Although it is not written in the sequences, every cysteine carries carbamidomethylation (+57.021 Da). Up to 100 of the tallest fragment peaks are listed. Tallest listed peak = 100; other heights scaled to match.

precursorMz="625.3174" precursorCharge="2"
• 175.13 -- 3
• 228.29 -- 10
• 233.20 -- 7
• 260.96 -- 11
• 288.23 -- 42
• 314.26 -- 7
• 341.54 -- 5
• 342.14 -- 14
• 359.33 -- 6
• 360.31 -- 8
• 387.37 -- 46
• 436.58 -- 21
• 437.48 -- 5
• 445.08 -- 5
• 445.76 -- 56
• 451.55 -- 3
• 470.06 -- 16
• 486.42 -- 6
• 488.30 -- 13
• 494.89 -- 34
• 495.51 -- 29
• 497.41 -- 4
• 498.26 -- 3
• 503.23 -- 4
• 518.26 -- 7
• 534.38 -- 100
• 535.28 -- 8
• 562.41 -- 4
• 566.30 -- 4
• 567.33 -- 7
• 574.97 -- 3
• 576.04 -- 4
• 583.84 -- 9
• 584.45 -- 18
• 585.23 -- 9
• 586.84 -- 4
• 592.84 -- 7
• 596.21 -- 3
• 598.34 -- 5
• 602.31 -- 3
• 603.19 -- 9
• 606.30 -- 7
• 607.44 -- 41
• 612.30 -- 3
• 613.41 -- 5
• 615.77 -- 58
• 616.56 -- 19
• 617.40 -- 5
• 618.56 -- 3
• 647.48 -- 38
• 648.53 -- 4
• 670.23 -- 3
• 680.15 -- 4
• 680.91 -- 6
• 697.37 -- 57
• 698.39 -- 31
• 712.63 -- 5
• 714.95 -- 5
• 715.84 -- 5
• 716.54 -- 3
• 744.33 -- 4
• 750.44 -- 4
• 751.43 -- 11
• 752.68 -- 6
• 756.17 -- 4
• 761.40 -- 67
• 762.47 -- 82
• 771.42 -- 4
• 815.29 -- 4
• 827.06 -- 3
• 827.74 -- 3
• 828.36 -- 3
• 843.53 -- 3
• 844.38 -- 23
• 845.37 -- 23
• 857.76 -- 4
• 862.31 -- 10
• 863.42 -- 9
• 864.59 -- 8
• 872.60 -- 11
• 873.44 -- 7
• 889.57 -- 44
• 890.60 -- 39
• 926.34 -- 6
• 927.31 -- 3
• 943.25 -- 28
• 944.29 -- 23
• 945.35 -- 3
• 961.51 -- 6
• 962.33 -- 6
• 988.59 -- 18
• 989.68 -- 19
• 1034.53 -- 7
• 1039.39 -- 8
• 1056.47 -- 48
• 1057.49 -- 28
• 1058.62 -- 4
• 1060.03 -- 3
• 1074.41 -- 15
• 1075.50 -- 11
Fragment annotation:
* 534.38 = y4
* 762.47 = y6
* 445.76 = y7(2+)
* 387.37 = y3
* 288.23 = y2
* 890.60 = y7
* 647.48 = y5
* 495.51 = y8(2+)
* 989.68 = y8
* 342.14 = b3-18
* 488.30 = b4
* 603.19 = b5
* 535.28 = y4 13C
* 360.31 = b3
* 233.20 = a2
* 648.53 = y5 13C
* 175.13 = y1
* 716.54 = b6
Top candidate: EMVQN[Deamidated]LM[Oxidation]VLR (secure)
Modifications: deamidation on N5 and oxidation on M7
Monoisotopic mass: 1248.6206 Da
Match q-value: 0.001
Protein: Glucose-6-phosphate 1-dehydrogenase (G6PD, P11413)
Protein's organism: Homo sapiens
Neutral mass: 1248.620 Da
Stretches of unproven order: E1-M2

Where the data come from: This one is from Homo sapiens. Recorded for this sample: strain: HEK293T; material: Flag-immunopurified G6PD from cells; genotype: G6PD site-specific acetyl-lysine K432; extract: in-gel trypsin digest of G6PD band. The digest was prepared with trypsin. The spectra come from LTQ Orbitrap, and fragmentation was by CID. Expect fragment mass errors of up to 0.5 m/z.